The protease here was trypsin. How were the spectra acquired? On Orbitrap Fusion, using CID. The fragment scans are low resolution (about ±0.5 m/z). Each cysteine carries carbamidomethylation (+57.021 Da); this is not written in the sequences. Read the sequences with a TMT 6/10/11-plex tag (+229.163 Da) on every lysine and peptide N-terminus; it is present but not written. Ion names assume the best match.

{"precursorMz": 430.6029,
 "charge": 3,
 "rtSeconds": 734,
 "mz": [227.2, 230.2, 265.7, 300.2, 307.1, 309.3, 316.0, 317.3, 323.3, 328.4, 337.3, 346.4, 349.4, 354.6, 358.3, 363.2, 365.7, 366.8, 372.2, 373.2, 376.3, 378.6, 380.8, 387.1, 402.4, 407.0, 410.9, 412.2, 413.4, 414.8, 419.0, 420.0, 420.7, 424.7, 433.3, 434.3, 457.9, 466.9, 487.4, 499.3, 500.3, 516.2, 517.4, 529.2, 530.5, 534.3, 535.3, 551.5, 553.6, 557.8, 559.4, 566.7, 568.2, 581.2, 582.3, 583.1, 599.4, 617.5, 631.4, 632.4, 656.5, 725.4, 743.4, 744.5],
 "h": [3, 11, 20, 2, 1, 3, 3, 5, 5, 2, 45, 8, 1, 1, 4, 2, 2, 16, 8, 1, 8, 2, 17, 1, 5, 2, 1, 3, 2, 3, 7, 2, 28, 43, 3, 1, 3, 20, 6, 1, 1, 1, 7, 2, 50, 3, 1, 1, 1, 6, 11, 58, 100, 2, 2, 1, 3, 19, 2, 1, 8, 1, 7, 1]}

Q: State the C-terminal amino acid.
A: Lysine [K].

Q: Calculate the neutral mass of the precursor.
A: From (m/z − 1.00728) × 3 we get 1288.787 Da.

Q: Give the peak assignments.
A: 376.3 = y1+ | 530.5 = y3+ | 265.7 = y3++ | 617.5 = y4+ | 309.3 = y4++ | 487.4 = y7++ | 317.3 = b1+ | 517.4 = b3+ | 337.3 = b4++ | 380.8 = b5++ | 457.9 = b7++ | 358.3 = y1-H2O+ | 599.4 = y4-H2O+ | 656.5 = b4-NH3+ | 402.4 = a2+ | 420.7 = b6-H2O++ or b6-NH3++ | 424.7 = precursor-H2O+++

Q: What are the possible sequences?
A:
* SISRSPGK [0.99]

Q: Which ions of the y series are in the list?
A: y1, y3, y4 and y7.